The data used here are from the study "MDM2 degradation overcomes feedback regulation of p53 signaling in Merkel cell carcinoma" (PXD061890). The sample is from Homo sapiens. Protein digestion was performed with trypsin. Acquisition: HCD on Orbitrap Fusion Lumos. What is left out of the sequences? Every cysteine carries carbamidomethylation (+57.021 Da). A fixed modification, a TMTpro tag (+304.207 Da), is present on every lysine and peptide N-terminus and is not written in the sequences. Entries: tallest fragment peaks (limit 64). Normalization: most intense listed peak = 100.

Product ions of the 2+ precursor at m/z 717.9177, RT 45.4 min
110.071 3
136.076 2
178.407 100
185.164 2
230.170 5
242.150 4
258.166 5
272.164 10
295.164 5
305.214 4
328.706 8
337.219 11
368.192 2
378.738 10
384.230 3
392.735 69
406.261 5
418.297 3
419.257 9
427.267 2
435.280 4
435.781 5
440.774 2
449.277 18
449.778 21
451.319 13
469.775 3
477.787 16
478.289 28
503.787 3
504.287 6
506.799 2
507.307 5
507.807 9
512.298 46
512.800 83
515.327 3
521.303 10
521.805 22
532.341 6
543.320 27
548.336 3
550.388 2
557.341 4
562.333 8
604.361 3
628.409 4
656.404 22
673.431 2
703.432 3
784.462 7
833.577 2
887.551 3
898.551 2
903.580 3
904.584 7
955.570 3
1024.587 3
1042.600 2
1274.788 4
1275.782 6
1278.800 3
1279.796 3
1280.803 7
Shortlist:
1) THLQLGSVLY (99%)
PTMs: only the fixed ones
Elemental formula: C60[13C]7H108N14[15N]2O18
Precursor mass error: +0.4 ppm
Share of listed intensity explained: 27%
Cleavages seen: 8 of 9
Measured neutral mass: 1433.821 Da
Peptide ends: one end was not made by the enzyme
Peaks accounted for:
- 295.164: y2
- 406.261: b1
- 543.320: b2
- 656.404: b3
- 784.462: b4
- 449.277: b5++
- 477.787: b6++
- 521.303: b7++
- 512.298: b7-H2O++
- 515.327: a2
- 628.409: a3
- 110.071: H immonium
- 136.076: Y immonium
- 305.214: whole tag
- 449.778: b5++ M+1